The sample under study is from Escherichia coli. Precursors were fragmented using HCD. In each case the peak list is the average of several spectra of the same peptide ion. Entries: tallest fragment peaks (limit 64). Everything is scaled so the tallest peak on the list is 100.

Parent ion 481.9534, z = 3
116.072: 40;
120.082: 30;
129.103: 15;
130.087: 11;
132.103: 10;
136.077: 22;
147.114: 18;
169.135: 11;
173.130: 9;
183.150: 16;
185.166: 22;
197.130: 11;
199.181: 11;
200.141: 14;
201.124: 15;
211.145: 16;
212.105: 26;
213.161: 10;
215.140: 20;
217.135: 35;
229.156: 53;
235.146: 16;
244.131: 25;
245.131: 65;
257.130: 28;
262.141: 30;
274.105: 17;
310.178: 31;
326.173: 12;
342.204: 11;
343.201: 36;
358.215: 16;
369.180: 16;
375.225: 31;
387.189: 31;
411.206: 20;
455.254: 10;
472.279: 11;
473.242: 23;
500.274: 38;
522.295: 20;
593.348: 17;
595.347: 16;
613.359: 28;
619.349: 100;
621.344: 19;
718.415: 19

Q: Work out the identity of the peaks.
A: y1+ 147.114 | y2+ 262.141 | y3+ 375.225 | y4+ 522.295 | y5+ 619.349 | y5++ 310.178 | y6+ 718.415 | b2+ 201.124 | b4+ 387.189 | b5+ 500.274 | b6+ 613.359 | y1-H2O+ 129.103 | y1-NH3+ 130.087 | y2-H2O+ 244.131 | b4-H2O+ 369.180 | b6-H2O+ 595.347 | a2+ 173.130 | a5+ 472.279 | VP-CO internal 169.135 | IV-CO internal 185.166 | VP internal 197.130 | IV internal 213.161 | PF-CO internal 217.135 | PF internal 245.131 | SAD internal 274.105 | DLL internal 342.204 | PFI internal 358.215 | PFID internal 473.242 | immonium F 120.082

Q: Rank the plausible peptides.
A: LSADLLIVPFIDK 99%

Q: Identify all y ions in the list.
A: y1, y2, y3, y4, y5 and y6.

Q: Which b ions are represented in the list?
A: b2, b4, b5 and b6.